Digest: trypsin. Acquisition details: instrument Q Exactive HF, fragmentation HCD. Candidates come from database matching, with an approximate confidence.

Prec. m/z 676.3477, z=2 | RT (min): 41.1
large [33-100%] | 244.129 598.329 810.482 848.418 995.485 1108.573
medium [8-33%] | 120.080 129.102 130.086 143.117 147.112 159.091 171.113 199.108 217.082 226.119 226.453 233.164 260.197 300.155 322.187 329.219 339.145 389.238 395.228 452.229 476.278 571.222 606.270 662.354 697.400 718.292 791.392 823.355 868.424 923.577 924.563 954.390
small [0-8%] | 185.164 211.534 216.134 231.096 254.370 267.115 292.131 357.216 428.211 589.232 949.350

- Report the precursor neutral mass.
  It is 1350.681 Da, since (m/z − 1.00728) × 2 gives that value.

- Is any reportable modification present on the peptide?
  No modification to report.

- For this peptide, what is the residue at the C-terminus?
  Lysine (K)

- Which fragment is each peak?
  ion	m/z
imm F	120.080
y1-H2O	129.102
y1-NH3	130.086
y1	147.112
imm W	159.091
a3	216.134
internal SE	217.082
b3-H2O	226.119
b3	244.129
y2	260.197
a4	329.219
b4	357.216
y3	389.238
y4	476.278
y5	662.354
y6	791.392
y7	848.418
y8	995.485
y9	1108.573

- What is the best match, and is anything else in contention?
  SGVLFGEWSEIK
P(correct): 0.99

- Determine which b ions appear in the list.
  b3 and b4.

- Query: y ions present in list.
  y1, y2, y3, y4, y5, y6, y7, y8 and y9.

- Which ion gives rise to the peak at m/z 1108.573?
  m/z 1108.573 is due to y9, that is, the last 9 residues (LFGEWSEIK), charge 1+.